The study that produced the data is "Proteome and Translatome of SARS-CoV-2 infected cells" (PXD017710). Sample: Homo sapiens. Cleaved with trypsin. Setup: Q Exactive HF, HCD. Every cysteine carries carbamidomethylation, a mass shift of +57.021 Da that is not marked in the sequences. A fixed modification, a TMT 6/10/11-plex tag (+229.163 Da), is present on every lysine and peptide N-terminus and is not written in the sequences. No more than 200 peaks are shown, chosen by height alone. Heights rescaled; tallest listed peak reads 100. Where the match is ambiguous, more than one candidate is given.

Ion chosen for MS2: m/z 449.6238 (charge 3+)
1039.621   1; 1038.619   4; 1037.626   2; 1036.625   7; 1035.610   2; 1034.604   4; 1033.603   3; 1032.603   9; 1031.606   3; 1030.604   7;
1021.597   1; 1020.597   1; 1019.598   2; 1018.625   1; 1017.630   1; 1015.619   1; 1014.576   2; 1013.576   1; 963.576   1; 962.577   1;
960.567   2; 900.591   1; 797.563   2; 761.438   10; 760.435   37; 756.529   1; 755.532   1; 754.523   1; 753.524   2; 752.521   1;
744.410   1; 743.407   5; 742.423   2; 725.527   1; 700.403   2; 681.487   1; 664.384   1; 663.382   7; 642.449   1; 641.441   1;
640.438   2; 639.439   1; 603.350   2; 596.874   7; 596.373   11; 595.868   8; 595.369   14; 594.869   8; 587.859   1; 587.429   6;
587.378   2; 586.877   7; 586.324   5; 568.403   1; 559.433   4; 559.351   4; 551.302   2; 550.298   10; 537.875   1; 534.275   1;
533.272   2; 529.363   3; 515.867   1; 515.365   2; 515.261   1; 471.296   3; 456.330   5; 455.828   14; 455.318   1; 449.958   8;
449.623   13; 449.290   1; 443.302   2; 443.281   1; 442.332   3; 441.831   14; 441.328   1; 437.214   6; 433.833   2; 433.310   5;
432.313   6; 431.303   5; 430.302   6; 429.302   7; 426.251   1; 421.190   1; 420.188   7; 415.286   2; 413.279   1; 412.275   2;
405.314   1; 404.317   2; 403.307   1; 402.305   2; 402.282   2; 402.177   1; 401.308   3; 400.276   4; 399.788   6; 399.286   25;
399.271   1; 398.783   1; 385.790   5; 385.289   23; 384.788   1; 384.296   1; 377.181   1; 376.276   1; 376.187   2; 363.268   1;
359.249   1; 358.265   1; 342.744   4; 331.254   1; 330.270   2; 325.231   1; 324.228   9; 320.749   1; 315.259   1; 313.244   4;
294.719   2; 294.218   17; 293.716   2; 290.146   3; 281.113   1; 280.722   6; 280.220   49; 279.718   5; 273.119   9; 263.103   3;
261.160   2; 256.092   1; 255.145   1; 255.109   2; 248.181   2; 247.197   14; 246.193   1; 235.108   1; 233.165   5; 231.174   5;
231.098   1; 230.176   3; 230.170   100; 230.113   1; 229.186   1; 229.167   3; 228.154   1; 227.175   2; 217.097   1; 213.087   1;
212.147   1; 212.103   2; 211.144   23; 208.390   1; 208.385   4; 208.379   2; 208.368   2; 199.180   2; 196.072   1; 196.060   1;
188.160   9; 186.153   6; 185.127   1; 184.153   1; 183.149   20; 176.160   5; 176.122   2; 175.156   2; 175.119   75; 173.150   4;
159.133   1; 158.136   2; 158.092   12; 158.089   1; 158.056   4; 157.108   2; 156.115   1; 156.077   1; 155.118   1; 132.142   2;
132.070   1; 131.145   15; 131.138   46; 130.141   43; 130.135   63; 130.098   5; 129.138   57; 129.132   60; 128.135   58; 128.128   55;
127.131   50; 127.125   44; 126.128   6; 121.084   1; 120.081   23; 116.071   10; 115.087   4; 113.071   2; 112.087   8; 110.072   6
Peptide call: KPLLFDR
Conf.: 0.99
Lower-ranked matches: none
Mass error: +0.6 ppm
Bonds covered: 6 of 6
From protein: Unconventional myosin-VIIb (MYO7B, Q6PIF6)
Location: 662-668
Residues whose order the peaks leave open: none
Peak assignments:
  112.087 imm(R-NH3)
  120.081 imm(F)
  121.084 imm(F) M+1
  126.128 reporter
  127.125 reporter
  127.131 reporter
  128.128 reporter
  128.135 reporter
  129.132 reporter
  129.138 reporter
  130.135 reporter
  130.141 reporter
  131.138 reporter
  131.145 reporter
  132.142 reporter M+1
  157.108 y1-H2O
  158.092 y1-NH3
  175.119 y1
  176.122 y1 M+1
  230.170 tag ion
  231.174 tag ion M+1
  273.119 y2-NH3
  290.146 y2
  294.218 b1^2+
  294.719 b1^2+ M+1
  324.228 PLL internal
  325.231 PLL internal M+1
  342.744 b2^2+
  376.187 LFD internal
  399.286 b3^2+
  399.788 b3^2+ M+1
  420.188 y3-NH3
  421.190 y3-NH3 M+1
  437.214 y3
  449.623 p^3+
  449.958 p^3+ M+1
  455.828 b4^2+
  456.330 b4^2+ M+1
  471.296 PLLF internal
  529.363 b5^2+
  533.272 y4-NH3
  534.275 y4-NH3 M+1
  550.298 y4
  551.302 y4 M+1
  559.433 a1
  586.324 PLLFD internal
  586.877 b6^2+
  587.378 b6^2+ M+1
  587.429 b1
  663.382 y5
  664.384 y5 M+1
  742.423 y6-H2O
  743.407 y6-NH3
  744.410 y6-NH3 M+1
  760.435 y6
  761.438 y6 M+1
  797.563 b3